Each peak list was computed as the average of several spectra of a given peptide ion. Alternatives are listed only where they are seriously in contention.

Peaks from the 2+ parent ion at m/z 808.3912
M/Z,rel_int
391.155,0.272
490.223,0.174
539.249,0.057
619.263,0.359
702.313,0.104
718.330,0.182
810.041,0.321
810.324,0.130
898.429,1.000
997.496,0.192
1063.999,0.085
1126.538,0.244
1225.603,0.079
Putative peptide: DFQVEVPVYYNSR (prob. 0.99)
Modified residues: none; Elemental formula: C74H106N18O23; Theoretical neutral mass: 1614.7678 Da; Intensity explained: 83%
Marked peaks: y4 (539.249) | y5 (702.313) | y7 (898.429) | y8 (997.496) | y9 (1126.538) | y10 (1225.603) | b3 (391.155) | b4 (490.223) | b5 (619.263) | b6 (718.330)

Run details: The specimen is from Zea mays. Method used for fragmentation: CID.